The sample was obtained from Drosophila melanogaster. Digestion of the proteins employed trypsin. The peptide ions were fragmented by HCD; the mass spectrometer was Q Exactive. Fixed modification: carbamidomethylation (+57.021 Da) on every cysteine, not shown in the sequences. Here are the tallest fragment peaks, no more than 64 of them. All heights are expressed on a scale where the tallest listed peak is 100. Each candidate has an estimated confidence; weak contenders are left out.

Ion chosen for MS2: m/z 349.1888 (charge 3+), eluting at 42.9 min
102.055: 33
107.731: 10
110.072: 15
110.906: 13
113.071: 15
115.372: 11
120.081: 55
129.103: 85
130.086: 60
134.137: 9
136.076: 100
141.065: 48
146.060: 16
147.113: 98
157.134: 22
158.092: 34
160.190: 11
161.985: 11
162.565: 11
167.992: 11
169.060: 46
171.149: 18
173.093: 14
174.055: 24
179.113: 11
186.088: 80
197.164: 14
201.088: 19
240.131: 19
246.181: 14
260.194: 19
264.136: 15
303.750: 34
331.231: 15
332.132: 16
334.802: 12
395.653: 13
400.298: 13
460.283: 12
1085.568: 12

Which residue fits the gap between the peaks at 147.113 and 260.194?
Measured gap 113.081 versus residue mass 113.084: a match to leucine or isoleucine (L/I).

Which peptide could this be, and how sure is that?
1) NAESAIEALK (confidence 99%)

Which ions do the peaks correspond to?
147.113 y1
129.103 y1-H2O
186.088 b2
130.086 y1-NH3
169.060 b2-NH3
158.092 a2
102.055 imm(E)
260.194 y2
331.231 y3
460.283 y4

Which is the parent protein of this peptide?
Calcium-transporting ATPase sarcoplasmic/endoplasmic reticulum type (SERCA, P22700), residues 111 to 120.

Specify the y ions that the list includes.
y1, y2, y3 and y4.